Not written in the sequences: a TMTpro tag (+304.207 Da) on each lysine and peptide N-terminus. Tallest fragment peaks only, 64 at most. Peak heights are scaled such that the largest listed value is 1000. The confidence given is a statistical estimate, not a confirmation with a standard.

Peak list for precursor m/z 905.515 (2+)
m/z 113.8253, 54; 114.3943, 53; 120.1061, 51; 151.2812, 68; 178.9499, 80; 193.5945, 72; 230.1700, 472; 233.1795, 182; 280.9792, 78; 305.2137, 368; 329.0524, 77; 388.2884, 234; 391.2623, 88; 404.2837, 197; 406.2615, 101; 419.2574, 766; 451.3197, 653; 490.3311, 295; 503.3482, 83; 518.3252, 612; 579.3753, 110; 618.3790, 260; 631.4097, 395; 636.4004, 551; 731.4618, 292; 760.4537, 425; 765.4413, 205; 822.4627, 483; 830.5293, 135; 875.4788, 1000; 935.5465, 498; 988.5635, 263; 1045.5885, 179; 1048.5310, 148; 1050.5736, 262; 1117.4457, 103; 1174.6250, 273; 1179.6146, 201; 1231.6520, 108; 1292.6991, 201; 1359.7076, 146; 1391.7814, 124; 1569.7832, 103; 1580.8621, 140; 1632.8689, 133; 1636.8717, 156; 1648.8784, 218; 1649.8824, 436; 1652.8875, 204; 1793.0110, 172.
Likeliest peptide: NVLEDLGEGQK 99%
Chemical formula: C66[13C]14H134N16[15N]4O26; Bonds covered: 10 of 10; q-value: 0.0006; Observed mass: 1809.015 Da
Labelled peaks:
tag ion 305.2137
a1+ 391.2623
b1+ 419.2574
y1+ 451.3197
a2+ 490.3311
b2+ 518.3252
y2+ 579.3753
b3+ 631.4097
y3+ 636.4004
b4+ 760.4537
y4+ 765.4413
y5+ 822.4627
b5+ 875.4788
y6+ 935.5465
b6+ 988.5635
b7+ 1045.5885
y7+ 1050.5736
b8+ 1174.6250
y8+ 1179.6146
b9+ 1231.6520
y9+ 1292.6991
b10+ 1359.7076
y10+ 1391.7814

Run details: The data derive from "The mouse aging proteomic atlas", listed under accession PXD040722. The sample is from Mus musculus. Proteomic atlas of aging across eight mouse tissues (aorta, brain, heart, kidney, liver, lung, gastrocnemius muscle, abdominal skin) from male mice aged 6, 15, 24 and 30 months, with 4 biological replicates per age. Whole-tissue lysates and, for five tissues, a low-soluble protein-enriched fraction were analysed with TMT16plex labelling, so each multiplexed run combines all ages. Conditions of this sample: strain: C57BL/6J; genotype: wild type; mixed in run: ages 6, 15, 24 and 30 months. Enzyme used for proteolysis: trypsin. The data come from Orbitrap Fusion Lumos.